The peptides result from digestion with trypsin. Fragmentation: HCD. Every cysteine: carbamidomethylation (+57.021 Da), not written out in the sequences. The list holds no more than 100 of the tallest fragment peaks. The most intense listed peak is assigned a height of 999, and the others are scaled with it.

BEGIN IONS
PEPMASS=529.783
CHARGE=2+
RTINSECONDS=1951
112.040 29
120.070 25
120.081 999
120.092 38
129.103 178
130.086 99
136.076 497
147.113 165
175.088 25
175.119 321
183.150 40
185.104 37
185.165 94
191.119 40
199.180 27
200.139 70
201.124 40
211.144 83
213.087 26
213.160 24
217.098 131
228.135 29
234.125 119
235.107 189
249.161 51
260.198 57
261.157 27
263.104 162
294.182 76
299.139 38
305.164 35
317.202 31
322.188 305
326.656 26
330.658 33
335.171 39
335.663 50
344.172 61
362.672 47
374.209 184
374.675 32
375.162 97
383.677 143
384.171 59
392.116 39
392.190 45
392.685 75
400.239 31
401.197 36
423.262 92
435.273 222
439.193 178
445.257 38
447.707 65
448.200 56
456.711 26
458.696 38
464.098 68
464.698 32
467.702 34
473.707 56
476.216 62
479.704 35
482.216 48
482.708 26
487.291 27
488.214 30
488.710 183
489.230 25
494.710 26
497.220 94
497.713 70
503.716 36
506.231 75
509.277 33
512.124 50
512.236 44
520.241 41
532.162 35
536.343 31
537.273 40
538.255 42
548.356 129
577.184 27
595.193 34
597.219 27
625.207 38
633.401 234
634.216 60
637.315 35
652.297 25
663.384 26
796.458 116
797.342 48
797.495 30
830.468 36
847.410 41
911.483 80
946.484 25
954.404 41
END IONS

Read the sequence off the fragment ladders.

With a charge of 2+, the precursor at m/z 529.783 amounts to 1057.551 Da as a neutral molecule.

y series from the C-terminal end, starting value H2O + H+ (19.018):
y1 147.113: +128.095 = K
y2 260.198: +113.085 = L/I
y3 423.262: +163.064 = Y
y4 536.343: +113.081 = L/I
y5 633.401: +97.058 = P
y6 796.458: +163.057 = Y
y7 911.483: +115.025 = D
Last y ion to MH+: 147.08 = F

The match is the peptide FDYPLYIK. Its calculated mass is 1057.548 Da. The ladders do not distinguish L from I.

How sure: 99%
Marked peaks:
147.113: y1
260.198: y2
423.262: y3
536.343: y4
633.401: y5
317.202: y5++
796.458: y6
911.483: y7
263.104: b2
129.103: y1-H2O
130.086: y1-NH3
235.107: a2
374.209: internal YPL
487.291: internal PLYI
537.273: internal YPLY
120.081: Imm-F
136.076: Imm-Y